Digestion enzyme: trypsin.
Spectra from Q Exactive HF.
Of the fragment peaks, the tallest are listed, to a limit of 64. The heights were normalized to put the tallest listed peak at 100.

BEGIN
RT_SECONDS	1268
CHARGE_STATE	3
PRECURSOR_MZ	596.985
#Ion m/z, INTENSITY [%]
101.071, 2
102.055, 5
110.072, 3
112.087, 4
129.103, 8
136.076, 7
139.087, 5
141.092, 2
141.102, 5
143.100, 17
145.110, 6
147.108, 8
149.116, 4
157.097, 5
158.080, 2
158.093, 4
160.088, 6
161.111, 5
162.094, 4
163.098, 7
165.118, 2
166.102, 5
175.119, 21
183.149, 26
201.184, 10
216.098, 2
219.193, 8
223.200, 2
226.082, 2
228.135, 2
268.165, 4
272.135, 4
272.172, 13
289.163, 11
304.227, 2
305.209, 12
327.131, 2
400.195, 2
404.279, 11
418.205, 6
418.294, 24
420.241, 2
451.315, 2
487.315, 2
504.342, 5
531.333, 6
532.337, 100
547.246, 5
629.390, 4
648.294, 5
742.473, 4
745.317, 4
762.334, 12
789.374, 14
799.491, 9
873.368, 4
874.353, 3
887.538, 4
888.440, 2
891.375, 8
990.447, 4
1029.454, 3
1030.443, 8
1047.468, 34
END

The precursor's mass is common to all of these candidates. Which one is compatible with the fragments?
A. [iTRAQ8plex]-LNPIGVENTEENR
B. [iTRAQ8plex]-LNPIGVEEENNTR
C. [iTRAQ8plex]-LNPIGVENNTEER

A
The number of matched b and y ions is 14 for A, 10 for B and 11 for C.

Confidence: 99%
What each peak is: y1 +R (175.119) | y2 +N (289.163) | y3 +E (418.205) | y4 +E (547.246) | y5 +T (648.294) | y6 +N (762.334) | y7 +E (891.375) | y8 +V (990.447) | y9 +G (1047.468) | b1 +[iTRAQ8plex]-L (418.294) | b2 +N (532.337) | b3 +P (629.390) | b4 +I (742.473) | b5 +G (799.491) | y1-NH3 (158.093) | y2-NH3 (272.135) | y3-H2O (400.195) | y6-NH3 (745.317) | y7-H2O (873.368) | y7-NH3 (874.353) | y9-H2O (1029.454) | y9-NH3 (1030.443) | a2 (504.342) | internal GV-CO (129.103) | internal GV (157.097) | internal NT (216.098) | internal PIG (268.165) | imm(E) (102.055) | imm(R-NH3) (112.087) | intact tag (305.209)